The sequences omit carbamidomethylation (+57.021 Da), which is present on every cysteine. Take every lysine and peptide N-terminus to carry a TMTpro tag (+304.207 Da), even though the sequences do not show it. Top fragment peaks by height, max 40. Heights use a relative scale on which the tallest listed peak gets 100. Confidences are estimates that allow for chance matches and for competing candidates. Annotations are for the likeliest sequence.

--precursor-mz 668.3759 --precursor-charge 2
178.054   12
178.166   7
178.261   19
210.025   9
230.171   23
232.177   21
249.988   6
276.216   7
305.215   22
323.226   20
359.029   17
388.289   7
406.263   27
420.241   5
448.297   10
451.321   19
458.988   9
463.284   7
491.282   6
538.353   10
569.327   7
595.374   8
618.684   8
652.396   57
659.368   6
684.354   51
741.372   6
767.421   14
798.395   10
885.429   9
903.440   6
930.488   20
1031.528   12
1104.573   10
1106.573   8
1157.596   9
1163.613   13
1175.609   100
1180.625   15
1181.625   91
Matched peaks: 451.321 y(1) +K; 595.374 y(3) +SG; 767.421 y(5) +GD; 930.488 y(6) +Y; 406.263 b(1) +T; 569.327 b(2) +Y; 741.372 b(4) +GD; 885.429 b(6) +SG; 659.368 p-H2O^2+; 305.215 cleaved tag
What it could be:
1. TYGDSGK [low]
2. TYDGSGK [very low]
3. TYGDGSK [very low]
These differ by one swap of neighbours.

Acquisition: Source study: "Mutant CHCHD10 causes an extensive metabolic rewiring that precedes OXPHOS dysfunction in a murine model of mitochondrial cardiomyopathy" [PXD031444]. Organism(s): Mus musculus. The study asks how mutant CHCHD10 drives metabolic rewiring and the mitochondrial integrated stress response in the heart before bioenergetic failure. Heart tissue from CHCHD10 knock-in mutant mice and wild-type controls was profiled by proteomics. The sample: material: heart. Digestion protease: trypsin. Instrument = Orbitrap Fusion Lumos; fragmentation = HCD.